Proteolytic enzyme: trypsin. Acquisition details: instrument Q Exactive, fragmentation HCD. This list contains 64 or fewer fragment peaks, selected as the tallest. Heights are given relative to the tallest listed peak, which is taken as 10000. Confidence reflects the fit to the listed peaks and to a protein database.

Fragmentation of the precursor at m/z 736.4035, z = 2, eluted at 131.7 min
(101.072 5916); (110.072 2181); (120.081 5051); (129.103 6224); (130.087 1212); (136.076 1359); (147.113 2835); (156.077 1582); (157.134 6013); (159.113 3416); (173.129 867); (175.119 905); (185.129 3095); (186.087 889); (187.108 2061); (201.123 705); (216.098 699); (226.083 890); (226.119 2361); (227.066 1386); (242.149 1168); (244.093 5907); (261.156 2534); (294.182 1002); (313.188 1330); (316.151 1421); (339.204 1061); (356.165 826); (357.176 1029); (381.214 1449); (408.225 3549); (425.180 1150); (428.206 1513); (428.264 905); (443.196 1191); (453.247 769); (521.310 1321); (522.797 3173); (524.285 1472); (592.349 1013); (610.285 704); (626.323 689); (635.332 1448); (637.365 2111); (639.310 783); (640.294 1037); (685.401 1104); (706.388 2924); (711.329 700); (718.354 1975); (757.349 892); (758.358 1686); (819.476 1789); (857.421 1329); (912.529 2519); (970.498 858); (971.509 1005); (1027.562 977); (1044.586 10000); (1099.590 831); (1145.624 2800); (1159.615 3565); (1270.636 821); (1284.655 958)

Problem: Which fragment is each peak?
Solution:
y1 147.113
y2 261.156
y3 408.225
y4 521.310
y5 592.349
y6 706.388
y7 819.476
y9 1044.586
y9^2 522.797
y10 1159.615
b2 185.129
b3 313.188
y1-18 129.103
y1-17 130.087
y9-17 1027.562
y11-17 1270.636
y11-18^2 635.332
a2 157.134
internal-NA 186.087
internal-QD-28 216.098
internal-PQ 226.119
internal-LQ 242.149
internal-QD 244.093
internal-PQI 339.204
internal-LQD 357.176
internal-PQIN 453.247
internal-PQINA 524.285
internal-PQINAI 637.365
imm(Q) 101.072
imm(F) 120.081

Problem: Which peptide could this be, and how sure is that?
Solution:
* ALQDPQINAIFNK [90%]

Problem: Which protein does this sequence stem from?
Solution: U3 small nucleolar RNA-associated protein 25 homolog (UTP25, Q5ZLG3, Gallus gallus), residues 551 to 563; the same sequence is also encoded elsewhere (other genes: 1).